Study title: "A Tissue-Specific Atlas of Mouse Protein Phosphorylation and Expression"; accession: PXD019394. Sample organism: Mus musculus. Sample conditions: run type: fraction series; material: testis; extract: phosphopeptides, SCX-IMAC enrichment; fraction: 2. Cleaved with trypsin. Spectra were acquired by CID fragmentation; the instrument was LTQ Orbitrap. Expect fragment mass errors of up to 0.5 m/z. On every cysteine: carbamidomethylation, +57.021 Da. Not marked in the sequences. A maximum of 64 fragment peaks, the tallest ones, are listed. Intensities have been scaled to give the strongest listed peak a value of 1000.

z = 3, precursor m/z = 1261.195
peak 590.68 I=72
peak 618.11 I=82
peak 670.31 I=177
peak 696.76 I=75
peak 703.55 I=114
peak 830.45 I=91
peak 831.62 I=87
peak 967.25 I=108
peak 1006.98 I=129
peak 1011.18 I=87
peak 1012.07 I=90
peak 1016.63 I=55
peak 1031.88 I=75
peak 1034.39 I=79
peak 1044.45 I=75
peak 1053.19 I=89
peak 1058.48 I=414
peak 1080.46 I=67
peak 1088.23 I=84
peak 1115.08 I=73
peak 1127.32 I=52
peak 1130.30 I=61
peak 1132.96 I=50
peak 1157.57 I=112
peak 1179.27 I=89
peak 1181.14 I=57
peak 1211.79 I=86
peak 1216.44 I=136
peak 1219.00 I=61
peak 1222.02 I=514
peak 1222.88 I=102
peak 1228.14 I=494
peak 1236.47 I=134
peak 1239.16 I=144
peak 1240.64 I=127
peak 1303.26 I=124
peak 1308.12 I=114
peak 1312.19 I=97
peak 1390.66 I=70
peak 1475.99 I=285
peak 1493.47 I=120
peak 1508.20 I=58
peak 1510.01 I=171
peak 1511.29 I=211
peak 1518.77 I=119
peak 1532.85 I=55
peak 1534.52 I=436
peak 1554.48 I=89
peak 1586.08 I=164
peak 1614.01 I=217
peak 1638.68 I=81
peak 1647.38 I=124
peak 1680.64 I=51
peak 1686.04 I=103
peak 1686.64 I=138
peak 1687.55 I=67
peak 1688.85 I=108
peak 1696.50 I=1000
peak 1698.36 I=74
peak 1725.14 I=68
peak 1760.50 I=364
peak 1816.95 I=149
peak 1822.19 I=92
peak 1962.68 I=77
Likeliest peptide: S[Phospho]TTVPNIDGS[Phospho]LNTEDDDDDEDDVVDLAANSLLNK selected as M+2 0.15; STTVPNIDGS[Phospho]LNT[Phospho]EDDDDDEDDVVDLAANSLLNK selected as M+2 0.05; S[Phospho]TT[Phospho]VPNIDGSLNTEDDDDDEDDVVDLAANSLLNK selected as M+2 0.05; S[Phospho]TTVPNIDGSLNT[Phospho]EDDDDDEDDVVDLAANSLLNK selected as M+2 0.05
Measured neutral mass: 3780.563 Da (M+2 peak)
Fragment annotation for the leading candidate: precursor-98^3 at 1228.14 | y10 at 1058.48 | b32^2 at 1760.50 | b26^2 at 1475.99 | b27^2 at 1511.29 | y6-18 at 670.31 | b15-18 at 1686.64 | b30^2 or y30-18^2 at 1647.38 | y11 at 1157.57 | b23^2 at 1312.19 | y8 at 830.45 | b29-98^2 at 1554.48 | b10-98 at 1034.39 | b18-18^2 at 1016.63